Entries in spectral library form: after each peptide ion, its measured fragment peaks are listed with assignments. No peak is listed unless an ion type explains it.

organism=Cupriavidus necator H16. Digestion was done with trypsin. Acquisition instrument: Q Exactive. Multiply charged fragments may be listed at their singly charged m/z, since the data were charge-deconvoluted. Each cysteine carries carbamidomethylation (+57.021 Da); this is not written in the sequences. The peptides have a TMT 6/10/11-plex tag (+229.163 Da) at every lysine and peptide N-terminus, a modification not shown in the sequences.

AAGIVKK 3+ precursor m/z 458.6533
230.171 100 tag ion
273.214 10 a1
301.209 14 b1
372.246 6 b2
376.277 37 y1
542.350 9 b4
832.605 8 y3
998.675 9 b6
1002.710 9 y5
1073.747 18 y6
Match confidence: 90%

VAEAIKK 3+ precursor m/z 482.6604
230.171 100 tag ion
301.245 20 a1
329.240 24 b1
376.277 26 y1
400.277 11 b2
529.320 20 b3
600.356 14 b4
713.440 8 b5
917.658 24 y4
1046.699 11 y5
1070.703 7 b6
1117.738 49 y6
Match confidence: 99%

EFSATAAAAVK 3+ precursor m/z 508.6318
102.056 8 immonium E
115.088 13 AA-CO internal
120.082 27 immonium F
143.082 13 AA internal
230.171 82 tag ion
376.277 100 y1
475.346 54 y2
506.283 9 b2
546.383 41 y3
593.315 22 b3
617.420 19 y4
664.352 24 b4
688.456 7 y5
747.390 88 b5-H2O
765.401 35 b5
818.428 42 b6-H2O
836.437 24 b6
907.472 10 b7
Match confidence: 99%

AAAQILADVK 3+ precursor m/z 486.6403
101.072 14 immonium Q
230.171 75 tag ion
301.208 10 b1
372.246 12 b2
376.277 100 y1
399.226 30 LADV internal
443.284 25 b3
475.346 74 y2
571.341 88 b4
590.374 24 y3
661.410 29 y4
684.427 34 b5
Match confidence: 99%